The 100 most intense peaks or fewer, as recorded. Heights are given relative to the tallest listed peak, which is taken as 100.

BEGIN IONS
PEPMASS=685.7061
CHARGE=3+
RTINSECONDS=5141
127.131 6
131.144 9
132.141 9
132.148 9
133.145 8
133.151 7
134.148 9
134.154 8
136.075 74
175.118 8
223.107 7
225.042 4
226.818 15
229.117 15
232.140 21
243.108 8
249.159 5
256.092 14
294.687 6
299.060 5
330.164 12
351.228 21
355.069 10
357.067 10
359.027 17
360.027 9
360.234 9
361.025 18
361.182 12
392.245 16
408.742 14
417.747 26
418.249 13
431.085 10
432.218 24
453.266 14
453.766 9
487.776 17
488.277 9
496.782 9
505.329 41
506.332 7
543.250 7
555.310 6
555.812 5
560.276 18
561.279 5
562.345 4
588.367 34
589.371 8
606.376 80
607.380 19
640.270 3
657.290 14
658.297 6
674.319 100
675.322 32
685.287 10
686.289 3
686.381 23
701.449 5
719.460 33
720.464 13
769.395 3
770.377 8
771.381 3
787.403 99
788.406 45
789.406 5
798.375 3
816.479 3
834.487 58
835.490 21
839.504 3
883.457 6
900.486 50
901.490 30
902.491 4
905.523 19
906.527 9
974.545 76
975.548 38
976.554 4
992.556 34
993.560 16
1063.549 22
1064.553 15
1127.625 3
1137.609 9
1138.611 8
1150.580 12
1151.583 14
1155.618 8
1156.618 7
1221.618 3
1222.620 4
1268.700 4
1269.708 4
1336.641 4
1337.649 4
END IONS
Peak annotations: 175.118: y_1 +R, 232.140: y_2 +G, 361.182: y_3 +E, 432.218: y_4 +A, 560.276: y_5 +Q, 674.319: y_6 +N, 787.403: y_7 +I, 900.486: y_8 +L, 1063.549: y_9 +Y, 1150.580: y_10 +S, 1221.618: y_11 +A, 1336.641: y_12 +D, 392.245: b_1 +(tmtpro)-S, 505.329: b_2 +L, 606.376: b_3 +T, 719.460: b_4 +L, 834.487: b_5 +D, 905.523: b_6 +A, 992.556: b_7 +S, 1155.618: b_8 +Y, 1268.700: b_9 +L, 543.250: y_5-NH3, 657.290: y_6-NH3, 769.395: y_7-H2O, 770.377: y_7-NH3, 883.457: y_8-NH3, 588.367: b_3-H2O, 701.449: b_4-H2O, 816.479: b_5-H2O, 974.545: b_7-H2O, 1137.609: b_8-H2O, 1127.625: a_8, 229.117: internal LD, 243.108: internal NQ, 330.164: internal TLD, 136.075: Imm-Y, 127.131: tag reporter, 131.144: tag reporter, 132.141: tag reporter, 132.148: tag reporter, 133.145: tag reporter, 133.151: tag reporter, 134.148: tag reporter, 134.154: tag reporter, 506.332: b_2 13C, 561.279: y_5 13C, 589.371: b_3-H2O 13C, 607.380: b_3 13C, 658.297: y_6-NH3 13C, 675.322: y_6 13C, 720.464: b_4 13C, 771.381: y_7-NH3 13C, 788.406: y_7 13C, 789.406: y_7 13C2, 835.490: b_5 13C, 901.490: y_8 13C, 902.491: y_8 13C2, 906.527: b_6 13C, 975.548: b_7-H2O 13C, 976.554: b_7-H2O 13C2, 993.560: b_7 13C, 1064.553: y_9 13C, 1138.611: b_8-H2O 13C, 1151.583: y_10 13C, 1156.618: b_8 13C, 1222.620: y_11 13C, 1269.708: b_9 13C, 1337.649: y_12 13C
ID: (tmtpro)-SLTLDASYLINQAEGR
Reliability: 99%
Error: -0.2 ppm
Explained intensity: 80%
Backbone bonds with an ion: 15 of 15
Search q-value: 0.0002
Source protein: Putative serine/threonine protein phosphatase (Bd2641, Q6MJX5)
Location: 555-570
Order taken from the database: none

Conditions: Biological source: Bdellovibrio bacteriovorus HD100. Recorded for this sample: strain: HD100 and K-12 MG1655; material: cell pellet; genotype: wild type; medium: Ca/HEPES buffer. The sample was digested using trypsin. The experiment used Orbitrap Fusion Lumos as its mass spectrometer.